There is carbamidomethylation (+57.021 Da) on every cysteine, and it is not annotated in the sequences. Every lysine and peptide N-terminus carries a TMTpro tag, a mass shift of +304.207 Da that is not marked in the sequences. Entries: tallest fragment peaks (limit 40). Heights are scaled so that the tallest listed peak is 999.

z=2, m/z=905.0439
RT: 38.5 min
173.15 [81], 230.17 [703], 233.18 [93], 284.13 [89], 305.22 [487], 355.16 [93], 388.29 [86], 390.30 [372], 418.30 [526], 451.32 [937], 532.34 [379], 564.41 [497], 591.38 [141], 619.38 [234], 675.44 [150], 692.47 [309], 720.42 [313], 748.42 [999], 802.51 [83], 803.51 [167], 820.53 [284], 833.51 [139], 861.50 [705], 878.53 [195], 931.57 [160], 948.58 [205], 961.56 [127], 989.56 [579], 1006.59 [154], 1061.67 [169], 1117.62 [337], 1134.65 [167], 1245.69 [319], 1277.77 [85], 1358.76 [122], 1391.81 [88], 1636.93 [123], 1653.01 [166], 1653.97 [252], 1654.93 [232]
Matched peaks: 305.22 = intact tag, 390.30 = a1, 418.30 = b1, 451.32 = y1, 532.34 = b2, 564.41 = y2, 591.38 = a3, 619.38 = b3, 675.44 = y3-NH3, 692.47 = y3, 720.42 = a4, 748.42 = b4, 802.51 = y4-H2O, 803.51 = y4-NH3, 820.53 = y4, 833.51 = a5, 861.50 = b5, 948.58 = y5, 989.56 = b6, 1061.67 = y6, 1117.62 = b7, 1245.69 = b8, 1358.76 = b9
Best candidate: LNSELQQQLK - 99%
Modified residues: only the fixed ones; Formula: C67[13C]14H139N17[15N]4O24; Explained intensity: 75%; Bonds covered: 9 of 9; Observed mass: 1808.073 Da

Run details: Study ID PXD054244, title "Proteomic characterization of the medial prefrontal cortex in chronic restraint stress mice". Sample species: Mus musculus. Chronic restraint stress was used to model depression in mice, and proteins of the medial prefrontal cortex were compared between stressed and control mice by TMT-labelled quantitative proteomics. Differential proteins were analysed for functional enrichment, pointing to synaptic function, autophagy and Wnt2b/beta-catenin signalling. Conditions of this sample: material: medial prefrontal cortex. Digest: trypsin. Mass spectrometer: Orbitrap Fusion Lumos.